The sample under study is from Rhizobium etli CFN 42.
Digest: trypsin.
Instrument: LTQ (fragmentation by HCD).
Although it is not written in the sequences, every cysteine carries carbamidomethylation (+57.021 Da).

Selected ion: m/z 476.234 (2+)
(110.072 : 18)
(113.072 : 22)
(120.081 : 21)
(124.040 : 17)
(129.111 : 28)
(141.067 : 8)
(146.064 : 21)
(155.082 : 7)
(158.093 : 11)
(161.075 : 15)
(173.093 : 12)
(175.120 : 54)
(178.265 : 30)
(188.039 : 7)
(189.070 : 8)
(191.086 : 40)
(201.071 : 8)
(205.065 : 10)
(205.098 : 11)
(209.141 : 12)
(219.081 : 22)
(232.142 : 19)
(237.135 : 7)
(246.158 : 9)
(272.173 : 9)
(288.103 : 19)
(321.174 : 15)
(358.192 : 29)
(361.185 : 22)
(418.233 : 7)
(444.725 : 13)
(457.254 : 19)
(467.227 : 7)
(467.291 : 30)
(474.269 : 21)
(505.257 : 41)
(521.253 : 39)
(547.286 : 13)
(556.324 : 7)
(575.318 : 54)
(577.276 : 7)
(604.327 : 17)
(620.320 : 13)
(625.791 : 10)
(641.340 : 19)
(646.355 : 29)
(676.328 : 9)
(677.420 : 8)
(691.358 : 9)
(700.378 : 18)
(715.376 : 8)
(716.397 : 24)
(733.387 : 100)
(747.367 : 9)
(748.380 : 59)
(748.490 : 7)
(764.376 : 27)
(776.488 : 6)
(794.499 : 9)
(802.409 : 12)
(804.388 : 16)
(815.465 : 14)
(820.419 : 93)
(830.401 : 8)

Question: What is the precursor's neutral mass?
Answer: M = (m/z − 1.00728) × 2 = 950.453 Da.

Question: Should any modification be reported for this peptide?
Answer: Negative.

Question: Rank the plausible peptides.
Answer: MSSATIEGR (very high)

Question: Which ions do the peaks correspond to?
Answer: 733.39 (y7); 820.42 (y8); 575.32 (y5); 175.12 (y1); 191.09 (a2); 358.19 (y7-H2O 2+); 646.36 (y6); 361.19 (y3); 219.08 (b2); 474.27 (y4); 288.10 (b3-H2O); 232.14 (y2); 802.41 (y8-H2O); 173.09 (internal-AT); 158.09 (y1-NH3); 715.38 (y7-H2O); 201.07 (b2-H2O); 467.23 (prec-H2O 2+); 155.08 (internal-AT-H2O)

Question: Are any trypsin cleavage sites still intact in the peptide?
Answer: There are none.

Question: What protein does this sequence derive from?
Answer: Probable D-2-hydroxyacid dehydrogenase protein (RHE_CH00138, Q2KDX3), residues 297 to 305.